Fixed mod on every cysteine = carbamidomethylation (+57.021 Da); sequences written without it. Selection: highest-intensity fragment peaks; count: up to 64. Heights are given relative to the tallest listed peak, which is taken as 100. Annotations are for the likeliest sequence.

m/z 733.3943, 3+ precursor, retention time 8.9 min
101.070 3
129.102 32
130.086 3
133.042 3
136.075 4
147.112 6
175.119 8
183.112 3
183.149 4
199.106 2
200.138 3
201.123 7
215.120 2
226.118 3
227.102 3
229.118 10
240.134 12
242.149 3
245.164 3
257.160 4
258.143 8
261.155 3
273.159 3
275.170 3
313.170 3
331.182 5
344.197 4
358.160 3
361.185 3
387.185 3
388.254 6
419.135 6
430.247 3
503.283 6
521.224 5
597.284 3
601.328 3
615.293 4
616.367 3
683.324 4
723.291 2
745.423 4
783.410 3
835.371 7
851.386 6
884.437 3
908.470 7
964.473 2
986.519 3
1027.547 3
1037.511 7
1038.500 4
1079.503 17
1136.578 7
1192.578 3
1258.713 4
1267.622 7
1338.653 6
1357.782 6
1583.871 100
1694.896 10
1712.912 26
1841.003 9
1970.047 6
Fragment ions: [(175.12, "y1"), (601.33, "y5"), (1258.71, "y11"), (1357.78, "y12"), (1583.87, "y14"), (1712.91, "y15"), (1841.00, "y16"), (1970.05, "y17"), (229.12, "b2"), (358.16, "b3"), (615.29, "b5"), (1694.90, "b15"), (1027.55, "y9-NH3"), (597.28, "b5-H2O"), (1136.58, "b10-H2O"), (201.12, "a2"), (199.11, "int. EP-CO"), (227.10, "int. EP"), (240.13, "int. EK-H2O"), (258.14, "int. EK"), (387.19, "int. EEK")]
Leading candidate: VEEKEPEVTISSIRPISER
Confidence: near certain
Modifications: none; Intensity explained: 53%; Precursor neutral mass: 2197.161 Da
Another precursor seems to contribute: KAMVEYEIDLQK (2+), giving y1 147.11, b2 200.14, y2 275.17, b3 331.18, y3 388.25, b4 430.25, y4 503.28, y5 616.37, y7 908.47, b8 964.47, y8 1037.51, b9 1079.50, y10 1267.62, y11 1338.65

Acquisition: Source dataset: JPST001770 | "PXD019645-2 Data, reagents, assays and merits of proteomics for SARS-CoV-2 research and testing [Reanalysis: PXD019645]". For digestion, trypsin was used. Source instrument: Orbitrap Fusion Lumos.